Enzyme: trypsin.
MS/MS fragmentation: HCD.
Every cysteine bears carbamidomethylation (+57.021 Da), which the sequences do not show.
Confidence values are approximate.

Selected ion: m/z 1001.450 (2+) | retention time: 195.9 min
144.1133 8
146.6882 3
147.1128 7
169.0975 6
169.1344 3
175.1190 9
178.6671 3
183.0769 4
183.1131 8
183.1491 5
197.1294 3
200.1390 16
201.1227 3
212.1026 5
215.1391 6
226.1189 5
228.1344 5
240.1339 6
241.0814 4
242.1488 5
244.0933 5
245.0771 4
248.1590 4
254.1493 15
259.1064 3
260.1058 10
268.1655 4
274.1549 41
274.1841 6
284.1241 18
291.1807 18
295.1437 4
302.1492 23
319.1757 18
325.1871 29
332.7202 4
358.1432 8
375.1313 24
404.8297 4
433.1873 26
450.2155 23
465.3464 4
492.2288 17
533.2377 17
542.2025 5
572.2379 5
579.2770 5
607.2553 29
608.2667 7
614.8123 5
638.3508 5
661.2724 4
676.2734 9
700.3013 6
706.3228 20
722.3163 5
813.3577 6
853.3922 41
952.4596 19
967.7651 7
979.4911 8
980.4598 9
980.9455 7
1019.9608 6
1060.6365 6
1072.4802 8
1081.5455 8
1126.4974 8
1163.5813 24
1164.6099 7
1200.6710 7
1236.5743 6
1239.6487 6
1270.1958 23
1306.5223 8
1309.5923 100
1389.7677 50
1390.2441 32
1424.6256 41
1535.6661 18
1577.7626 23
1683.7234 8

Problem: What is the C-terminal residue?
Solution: K, that is, lysine.

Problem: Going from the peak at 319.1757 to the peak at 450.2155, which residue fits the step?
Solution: The interval measures 131.0398 and matches methionine (M), residue mass 131.0405.

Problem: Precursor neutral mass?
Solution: 2000.885 Da = 2 × (m/z − 1.00728).

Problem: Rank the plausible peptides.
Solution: [Carbamyl]-KFMQDPMEVFVDDETK [85%]; else K[Carbamyl]FMQDPMEVFVDDETK [15%]
The site of the modification is ambiguous.

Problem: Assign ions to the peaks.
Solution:
| m/z | ion |
|---|---|
| 144.11 | a1 |
| 147.11 | y1 |
| 244.09 | int. QD |
| 245.08 | int. DE |
| 248.16 | y2 |
| 260.11 | int. MQ |
| 291.18 | a2 |
| 302.15 | b2-NH3 |
| 319.18 | b2 |
| 358.14 | int. PME |
| 375.13 | int. MQD |
| 433.19 | b3-NH3 |
| 450.22 | b3 |
| 492.23 | y4 |
| 607.26 | y5 |
| 676.27 | b5-NH3 |
| 706.32 | y6 |
| 813.36 | b13++ |
| 853.39 | y7 |
| 952.46 | y8 |
| 1309.59 | y11 |
| 1424.63 | y12 |
| 1535.67 | y13-NH3 |
| 1683.72 | y14 |

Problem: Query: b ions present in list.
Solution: b2, b3 and b13.

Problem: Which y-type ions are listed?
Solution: y1, y2, y4, y5, y6, y7, y8, y11, y12 and y14.

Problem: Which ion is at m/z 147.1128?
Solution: mz=147.1128; ion=y1; description=the last residue (K), charge 1+